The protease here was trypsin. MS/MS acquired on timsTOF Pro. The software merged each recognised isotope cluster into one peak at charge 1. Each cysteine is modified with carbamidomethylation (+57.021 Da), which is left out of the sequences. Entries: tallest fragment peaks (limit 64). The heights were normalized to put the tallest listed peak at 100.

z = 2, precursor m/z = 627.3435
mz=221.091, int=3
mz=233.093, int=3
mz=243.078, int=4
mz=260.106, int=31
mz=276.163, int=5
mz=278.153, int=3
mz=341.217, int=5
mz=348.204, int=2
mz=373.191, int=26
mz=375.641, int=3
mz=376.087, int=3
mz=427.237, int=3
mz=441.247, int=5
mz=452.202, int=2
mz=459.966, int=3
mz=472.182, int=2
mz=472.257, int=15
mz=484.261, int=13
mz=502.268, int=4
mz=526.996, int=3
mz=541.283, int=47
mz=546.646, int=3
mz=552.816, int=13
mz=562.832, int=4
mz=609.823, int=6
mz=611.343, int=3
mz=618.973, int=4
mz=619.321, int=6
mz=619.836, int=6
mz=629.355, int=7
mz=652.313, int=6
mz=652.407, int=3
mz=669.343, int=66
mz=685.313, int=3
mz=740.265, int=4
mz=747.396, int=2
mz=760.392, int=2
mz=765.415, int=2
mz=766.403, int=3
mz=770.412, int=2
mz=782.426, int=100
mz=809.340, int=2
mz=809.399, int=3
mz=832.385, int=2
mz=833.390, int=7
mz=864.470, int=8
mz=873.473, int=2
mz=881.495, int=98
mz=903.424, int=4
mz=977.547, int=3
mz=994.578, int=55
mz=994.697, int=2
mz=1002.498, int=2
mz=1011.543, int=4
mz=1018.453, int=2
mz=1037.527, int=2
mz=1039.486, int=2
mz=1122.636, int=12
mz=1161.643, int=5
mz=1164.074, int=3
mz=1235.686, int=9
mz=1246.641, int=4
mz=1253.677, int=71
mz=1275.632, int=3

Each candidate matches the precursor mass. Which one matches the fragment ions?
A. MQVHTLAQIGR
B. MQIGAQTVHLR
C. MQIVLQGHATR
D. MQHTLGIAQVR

MQIVLQGHATR, listed as C. In terms of matched b and y ions, the counts are 3 for A, 6 for B, 12 for C and 3 for D.

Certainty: very strong, 99%
Peaks accounted for:
b2-NH3: 243.078
b2: 260.106
y2: 276.163
internal QIV: 341.217
b3: 373.191
y8²⁺: 441.247
b4: 472.257
y4: 484.261
y5: 541.283
y10-H2O²⁺: 552.816
y6-NH3: 652.313
y6: 669.343
y7: 782.426
y8-NH3: 864.470
y8: 881.495
y9-NH3: 977.547
y9: 994.578
y10: 1122.636
precursor: 1253.677